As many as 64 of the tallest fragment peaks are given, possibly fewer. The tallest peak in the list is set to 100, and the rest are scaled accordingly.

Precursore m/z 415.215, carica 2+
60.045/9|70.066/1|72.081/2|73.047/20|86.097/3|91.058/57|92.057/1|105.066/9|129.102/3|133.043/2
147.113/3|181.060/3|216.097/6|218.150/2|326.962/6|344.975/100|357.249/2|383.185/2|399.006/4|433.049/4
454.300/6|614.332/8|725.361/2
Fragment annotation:
147.113 → y1 +K
357.249 → y3 +PI
454.300 → y4 +P
614.332 → y5 +C(+57.02)
216.097 → b2 +SQ
129.102 → y1-H2O
725.361 → y6-NH3
60.045 → a1
70.066 → immonium P
86.097 → immonium L/I
133.043 → immonium C(cam)
First choice: SQC(+57.02)PPIK
Reliability: confident, 98%
Modifications: carbamidomethylation on C3 | Calculated mass: 828.4164 Da | Explained intensity: 18% | Bonds covered: 4 of 6 | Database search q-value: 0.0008 | Taxon: Homo sapiens | Observed mass: 828.415 Da | Residues the ladder does not order: S1-Q2, P5-I6

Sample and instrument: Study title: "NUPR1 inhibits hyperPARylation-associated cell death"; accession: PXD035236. The origin of the sample is Homo sapiens. Conditions of this sample: strain: MiaPaCa-2; material: cell lysate immunoprecipitate; treatment: glucose starvation; time: 24 h; extract: anti-GFP immunoprecipitation (GFP-Trap). The peptides result from digestion with trypsin. Acquisition details: instrument Q Exactive Plus, fragmentation HCD.